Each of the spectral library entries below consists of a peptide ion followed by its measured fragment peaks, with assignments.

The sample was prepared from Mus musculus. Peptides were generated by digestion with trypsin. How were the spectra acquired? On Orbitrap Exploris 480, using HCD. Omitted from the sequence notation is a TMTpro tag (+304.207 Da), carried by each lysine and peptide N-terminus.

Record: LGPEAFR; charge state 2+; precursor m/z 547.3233
110.072 4
112.088 8 Imm-R-NH3
115.087 7
116.071 8
120.081 35 Imm-F
155.082 12
158.093 24 y1-NH3
175.120 70 y1
190.098 13
191.119 7
199.109 4
201.088 6
219.114 7
227.103 12
230.171 10
256.130 5
262.156 4
284.125 22 int GPE
298.141 19 int PEA
302.835 3
305.162 17 y2-NH3
305.215 14 whole tag
322.189 7 y2
327.167 5
355.162 17 int GPEA
376.200 8 y3-NH3
390.304 13 a1
393.226 58 y3
417.215 5
418.300 31 b1
423.226 5
451.323 3
457.210 4
474.237 6
475.322 32 b2
502.232 6
559.290 6
602.296 12 y5-NH3
619.322 12 y5
659.318 26 y6-NH3
673.388 5
673.424 10 a4
676.344 32 y6
701.419 37 b4
733.443 9
744.462 7 a5
772.457 18 b5
789.428 8
846.450 6
861.465 5
864.473 11
915.475 17
918.483 10
919.486 14
920.488 17
921.493 24
931.503 29
932.501 77
933.501 81
936.512 61
937.515 80
938.518 100
964.505 7
966.514 5
Match probability: 98%

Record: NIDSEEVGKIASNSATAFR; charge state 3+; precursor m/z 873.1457
120.081 8 Imm-F
175.120 35 y1
230.171 23
232.178 10
233.181 18
233.187 13
305.162 9 y2-NH3
305.214 20 whole tag
322.188 9 y2
388.252 9
388.288 7
393.226 9 y3
419.258 26 b1
451.321 17
452.251 8
494.274 10 y4
522.359 13
532.345 14 b2
565.312 11 y5
590.865 11
647.373 47 b3
651.403 8
652.344 11 y6
729.450 14
734.407 9 b4
735.429 8 y11++
763.939 17 y12++
766.388 10 y7
776.955 8
790.948 32 b9++
805.964 8
813.473 13 y13++
840.001 12
840.503 21
841.004 59
847.492 15 b10++
853.420 27 y8
863.449 20 b5
867.142 8 precursor-H2O+++
883.007 9 b11++
924.457 51 y9
950.553 10
951.556 10
986.032 31 y16++
992.492 30 b6
1037.542 35 y10
1043.546 9 y17++
1091.559 14 b7
1157.112 10
1219.639 13
1220.137 28
1228.148 18
1228.646 100
1365.730 11
1464.800 8
1519.864 8
1523.873 15
1525.879 17
1526.870 27 y12
1625.943 8 y13
1809.918 16
2278.126 9
2295.141 29
2301.162 7
Match probability: 99%

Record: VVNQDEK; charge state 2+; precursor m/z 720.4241
175.120 8
178.167 3
179.170 7
230.171 16
232.141 6
232.178 14
233.181 33
233.187 3
304.231 5
305.215 46 whole tag
375.286 2
376.289 46 a1
388.289 10
390.305 5
403.282 4
404.284 100 b1
418.300 14
451.321 40 y1
475.321 2
475.357 8 a2
503.353 40 b2
517.369 2
546.359 5
562.355 8 y2-H2O
564.370 4
564.408 4
580.365 41 y2
592.413 34
617.397 25 b3
634.425 7
660.439 5
662.913 2
663.413 6
695.393 28 y3
703.445 21
711.912 6 precursor-NH3++
717.460 4 a4
732.356 2
745.456 13 b4
776.356 4
777.356 6
779.368 2
806.425 5 y4-NH3
823.452 14 y4
843.457 4 b5-NH3
860.484 33 b5
876.428 10
937.496 35 y5
961.533 4 a6
975.493 4
989.529 16 b6
1007.537 6
1018.554 2 y6-H2O
1036.564 33 y6
1047.529 9
1119.566 4
1135.632 11
1207.666 8
1260.694 7
1261.681 13
1277.711 13
1278.706 48
1279.703 84
1284.722 8
Match probability: 99%

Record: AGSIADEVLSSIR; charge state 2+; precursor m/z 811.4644
110.072 30
120.081 7
136.076 7
157.134 9
158.093 9 y1-NH3
169.134 8
173.129 8
175.120 39 y1
185.129 14
189.088 13
197.129 7
201.124 10
217.082 7
230.171 15
232.177 9
233.181 11
272.161 7 int SIA
284.161 40
300.156 8 int IAD
302.172 26
305.215 26 whole tag
312.156 15
322.188 7
330.167 10
348.257 8 a1
355.199 11
373.209 25
375.236 6 y3
376.252 14 b1
383.193 9
388.288 12
401.204 7
404.284 7
445.241 6 y4-NH3
451.321 39
462.268 8 y4
468.283 6
475.321 9
484.765 9
520.307 11 b3
562.354 10
579.380 15
633.392 10 b4
674.422 18 y6
676.397 6
693.424 35
704.429 10 b5
785.454 8 y7-H2O
803.465 88 y7
806.509 27
819.457 18 b6
830.463 9
918.491 8 y8
933.520 8
948.500 18 b7
989.529 10 y9
1047.569 8 b8
1246.669 16 y12
1317.706 8
1443.759 19
1459.780 18
1460.778 42
1461.778 100
1466.801 9
Match probability: 99%

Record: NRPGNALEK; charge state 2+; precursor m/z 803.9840
179.170 1
230.171 7
232.177 4
233.181 6
305.215 5 whole tag
340.162 1 int PGNA
388.288 3
419.258 4 b1
436.286 2
451.321 9 y1
530.339 2
533.339 11
547.366 3 a2
558.334 8 b2-NH3
575.361 16 b2
580.365 3 y2
587.832 2
693.449 2 y3
729.437 2 b4
746.463 5
782.971 2
794.977 4 precursor-H2O++
795.470 22 precursor-NH3++
815.484 1 a5
826.453 4 b5-NH3
843.479 5 b5
871.468 2
872.463 2
886.522 4 a6
897.491 6 b6-NH3
914.516 2 b6
999.608 4 a7
1010.577 4 b7-NH3
1027.601 3 b7
1032.605 8 y7
1128.649 10 a8
1139.619 5 b8-NH3
1156.645 16 b8
1173.657 2
1174.655 31
1267.658 1
1285.722 2
1302.750 4
1356.759 2
1357.761 2
1359.771 1
1360.768 1
1374.786 7
1377.793 7
1403.801 2
1411.774 3
1427.803 7
1428.798 21
1431.804 8
1434.816 9
1444.830 28
1445.823 71
1446.821 100
1450.835 24
1451.839 40
1472.825 2
1473.816 3
1475.822 5
1479.833 3
Match probability: 99%